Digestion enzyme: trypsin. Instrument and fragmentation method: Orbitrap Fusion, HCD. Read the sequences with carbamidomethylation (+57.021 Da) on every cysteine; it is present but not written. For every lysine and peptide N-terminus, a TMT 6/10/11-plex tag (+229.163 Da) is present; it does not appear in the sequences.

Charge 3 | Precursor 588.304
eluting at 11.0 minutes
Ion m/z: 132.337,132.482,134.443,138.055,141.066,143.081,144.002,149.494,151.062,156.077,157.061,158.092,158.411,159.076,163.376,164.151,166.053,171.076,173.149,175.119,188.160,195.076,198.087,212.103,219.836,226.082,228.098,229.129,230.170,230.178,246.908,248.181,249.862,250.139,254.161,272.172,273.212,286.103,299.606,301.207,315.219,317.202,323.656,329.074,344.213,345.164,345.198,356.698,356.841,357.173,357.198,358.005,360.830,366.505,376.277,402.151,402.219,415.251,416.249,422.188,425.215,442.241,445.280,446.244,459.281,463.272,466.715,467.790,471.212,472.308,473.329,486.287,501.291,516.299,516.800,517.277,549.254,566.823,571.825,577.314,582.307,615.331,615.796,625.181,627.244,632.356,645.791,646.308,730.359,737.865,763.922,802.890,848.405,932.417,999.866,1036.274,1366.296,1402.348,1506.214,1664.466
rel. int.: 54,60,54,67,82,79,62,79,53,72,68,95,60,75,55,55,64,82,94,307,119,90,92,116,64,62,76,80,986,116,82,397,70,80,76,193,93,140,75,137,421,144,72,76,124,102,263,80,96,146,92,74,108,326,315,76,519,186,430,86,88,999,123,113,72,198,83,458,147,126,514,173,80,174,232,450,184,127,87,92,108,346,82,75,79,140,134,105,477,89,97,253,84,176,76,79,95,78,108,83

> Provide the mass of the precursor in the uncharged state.
The value is 1761.890 Da, the product of (m/z − 1.00728) and 3.

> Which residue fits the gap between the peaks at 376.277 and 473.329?
Difference 97.052, in line with proline (P) (residue mass 97.053).

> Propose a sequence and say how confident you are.
GGAAEDSDSDRPK
Assignment confidence: 0.99

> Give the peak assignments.
whole tag (230.170), y2 (473.329), b6 (730.359), y7^2 (517.277), y5^2 (416.249), y3^2 (315.219), b5 (615.331), y1 (376.277), b3 (415.251), b8 (932.417), b4 (486.287), b11^2 (645.791), b2 (344.213)

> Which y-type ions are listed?
y1, y2, y3, y5 and y7.